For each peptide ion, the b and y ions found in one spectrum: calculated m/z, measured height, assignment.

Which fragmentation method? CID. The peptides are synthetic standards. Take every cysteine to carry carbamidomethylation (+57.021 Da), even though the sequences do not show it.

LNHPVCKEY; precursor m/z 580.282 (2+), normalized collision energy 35
182.081	2	y1
228.134	3	b2
311.124	3	y2
361.176	1	b6++
365.193	18	b3
398.189	3	y6++
425.224	4	b7++
439.219	3	y3
462.246	3	b4
466.718	34	y7++
489.745	100	b8++
523.740	1	y8++
561.314	12	b5
599.249	5	y4
698.318	1	y5
721.345	3	b6
795.371	38	y6
849.440	8	b7
932.429	5	y7
978.483	2	b8
1046.472	1	y8

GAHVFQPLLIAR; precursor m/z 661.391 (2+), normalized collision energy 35
246.156	2	y2
266.125	22	b3
359.240	4	y3
365.193	26	b4
369.190	1	b7++
405.763	1	y7++
472.324	3	y4
479.298	1	y8++
482.274	1	b9++
512.262	20	b5
528.832	1	y9++
538.816	1	b10++
574.335	1	b11++
585.408	2	y5
597.361	60	y10++
640.320	27	b6
682.461	49	y6
737.373	1	b7
810.520	34	y7
850.457	2	b8
957.588	100	y8
963.541	6	b9
1056.656	26	y9
1076.625	4	b10
1147.662	2	b11
1193.715	1	y10

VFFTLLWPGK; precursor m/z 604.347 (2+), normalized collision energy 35
204.134	3	y2
247.144	15	b2
301.187	75	y3
357.221	1	y6++
394.213	6	b3
481.279	10	y8++
487.266	100	y4
495.260	6	b4
554.813	1	y9++
600.350	1	y5
608.344	1	b5
713.434	10	y6
721.428	81	b6
814.482	16	y7
907.508	52	b7
961.551	63	y8
1004.560	2	b8
1061.582	2	b9
1108.619	2	y9

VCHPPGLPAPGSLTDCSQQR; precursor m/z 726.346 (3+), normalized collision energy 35
247.613	1	b4++
260.106	1	b2
296.139	1	b5++
303.178	6	y2
381.192	1	b7++
397.165	8	b3
397.167	8	y6++
429.718	5	b8++
431.236	8	y3
447.690	11	y7++
465.237	14	b9++
494.218	1	b4
513.763	6	b10++
518.268	19	y4
542.274	7	b11++
547.748	4	y9++
585.790	15	b12++
591.271	2	b5
624.786	96	y11++
642.332	78	b13++
648.292	3	b6
660.304	4	y12++
678.299	26	y5
692.856	44	b14++
708.830	54	y13++
750.369	18	b15++
761.376	26	b7
765.372	1	y14++
793.326	39	y6
830.385	21	b16++
858.429	4	b8
873.901	8	b17++
890.936	24	y17++
894.373	74	y7
929.466	100	b9
937.930	17	b18++
959.465	4	y18++
1001.959	18	b19++
1007.457	12	y8
1039.481	1	y19++
1083.540	5	b11
1094.490	5	y9
1151.511	6	y10
1170.572	3	b12
1248.564	12	y11
1283.656	6	b13
1319.601	2	y12
1384.704	2	b14
1416.654	1	y13
1499.731	1	b15
1874.852	1	b18

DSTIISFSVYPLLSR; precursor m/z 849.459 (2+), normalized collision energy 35
262.151	3	y2
304.114	1	b3
375.235	4	y3
417.198	8	b4
424.255	1	y7++
488.319	1	y4
530.282	14	b5
541.306	1	y9++
585.372	77	y5
617.314	10	b6
641.364	2	y11++
748.430	100	y13++
748.435	100	y6
764.383	25	b7
791.946	1	y14++
847.504	1	y7
934.536	67	y8
950.483	17	b9
1081.604	43	y9
1113.546	29	b10
1168.636	73	y10
1210.599	1	b11
1281.720	40	y11
1323.683	3	b12
1394.804	2	y12
1436.767	7	b13
1495.852	1	y13
1523.799	2	b14

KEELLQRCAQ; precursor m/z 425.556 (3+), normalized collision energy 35
147.076	12	y1
218.114	2	y2
250.639	1	b4++
258.145	2	b2
267.626	1	y4++
307.181	12	b5++
331.656	12	y5++
371.211	10	b6++
378.144	5	y3
387.187	1	b3
388.198	4	y6++
449.261	11	b7++
500.271	28	b4
509.261	5	y8++
529.277	17	b8++
534.245	15	y4
564.795	100	b9++
573.782	27	y9++
613.356	12	b5
662.304	15	y5
741.414	1	b6
775.388	1	y6
888.472	1	y7
897.515	1	b7
1128.583	1	b9

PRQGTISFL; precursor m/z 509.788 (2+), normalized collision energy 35
220.124	1	b4++
254.161	18	b2
270.648	2	b5++
279.170	53	y2
327.190	4	b6++
366.202	17	y3
370.706	28	b7++
382.220	5	b3
439.241	5	b4
444.240	68	b8++
461.261	1	y8++
479.286	9	y4
540.289	21	b5
580.334	1	y5
637.356	1	y6
653.373	100	b6
740.405	76	b7
765.414	10	y7
887.473	26	b8
921.515	2	y8

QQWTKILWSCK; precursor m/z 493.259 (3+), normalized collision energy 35
147.113	1	y1
257.124	4	b2
290.631	15	y4++
307.143	2	y2
347.173	15	y5++
393.219	3	b6++
394.175	19	y3
403.715	8	y6++
443.204	7	b3
449.761	6	b7++
467.763	19	y7++
518.286	17	y8++
542.801	1	b8++
544.251	1	b4
580.255	88	y4
586.317	1	b9++
611.326	100	y9++
666.332	1	b10++
672.346	1	b5
675.355	2	y10++
693.339	27	y5
785.430	2	b6
806.423	2	y6
898.515	1	b7
1084.594	1	b8
1171.626	1	b9

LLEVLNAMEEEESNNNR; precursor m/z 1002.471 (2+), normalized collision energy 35
289.162	3	y2
356.218	7	b3
403.205	12	y3
455.286	20	b4
496.207	1	y8++
517.248	30	y4
568.370	21	b5
604.280	100	y5
626.249	1	y10++
682.413	16	b6
718.789	6	y12++
733.322	72	y6
753.451	34	b7
824.865	11	y14++
862.365	61	y7
884.491	35	b8
889.386	19	y15++
945.929	2	y16++
991.408	48	y8
1013.534	15	b9
1120.450	92	y9
1142.576	36	b10
1251.491	99	y10
1271.619	49	b11
1322.528	46	y11
1400.661	61	b12
1436.571	76	y12
1487.693	18	b13
1549.655	34	y13
1601.736	11	b14
1648.723	8	y14
1715.779	7	b15
1829.822	7	b16

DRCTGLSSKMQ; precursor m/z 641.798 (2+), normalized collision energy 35
272.135	4	b2
278.117	11	y2
347.184	2	y6++
352.163	1	b6++
375.694	1	y7++
406.212	3	y3
426.218	3	y8++
432.166	4	b3
439.195	1	b8++
493.244	7	y4
503.243	8	b9++
506.234	6	y9++
533.214	8	b4
568.763	100	b10++
580.276	11	y5
584.284	76	y10++
590.235	6	b5
693.360	2	y6
703.319	13	b6
750.381	3	y7
790.351	16	b7
851.429	2	y8
877.383	9	b8
1005.478	27	b9
1011.460	1	y9
1136.519	21	b10

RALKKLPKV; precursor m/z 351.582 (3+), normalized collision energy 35
118.086	6	y1
123.594	1	y2++
172.121	1	y3++
228.146	3	b2
235.166	3	b4++
246.181	5	y2
292.710	26	y5++
299.213	38	b5++
341.230	17	b3
343.234	21	y3
355.755	3	b6++
356.758	1	y6++
404.282	6	b7++
413.300	5	y7++
448.818	1	y8++
456.318	19	y4
468.329	100	b8++
469.325	53	b4
584.413	7	y5
597.419	3	b5
710.504	9	b6
712.508	1	y6
807.556	1	b7
825.592	1	y7
896.629	1	y8

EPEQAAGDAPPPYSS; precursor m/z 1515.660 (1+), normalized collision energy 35
453.198	2	y4
550.251	13	y5
555.241	1	b5
626.278	1	b6
647.304	100	y6
683.299	1	b7
718.341	15	y7
798.326	2	b8
833.368	3	y8
869.364	14	b9
890.389	3	y9
961.426	5	y10
966.416	3	b10
1032.463	3	y11
1063.469	1	b11
1160.522	2	y12
1289.564	1	y13
1323.585	5	b13
1386.617	1	y14
1410.617	12	b14

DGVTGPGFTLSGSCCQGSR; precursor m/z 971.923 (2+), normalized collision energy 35
272.124	1	b3
319.172	4	y3
373.172	3	b4
430.193	3	b5
447.231	4	y4
527.246	1	b6
556.235	1	y10++
584.267	2	b7
606.758	1	y11++
607.262	8	y5
680.293	1	y12++
708.803	1	y13++
731.336	13	b8
757.330	72	y14++
767.292	16	y6
785.840	100	y15++
832.384	8	b9
836.364	96	y16++
854.324	13	y7
885.898	10	y17++
911.346	52	y8
914.409	8	y18++
945.468	19	b10
998.378	76	y9
1032.500	11	b11
1089.521	3	b12
1111.462	33	y10
1176.553	4	b13
1212.510	58	y11
1336.584	2	b14
1359.578	9	y12
1416.599	3	y13
1496.615	3	b15
1513.652	15	y14
1570.674	10	y15
1624.673	3	b16
1671.721	2	y16
1681.694	1	b17
1768.727	2	b18
1770.790	1	y17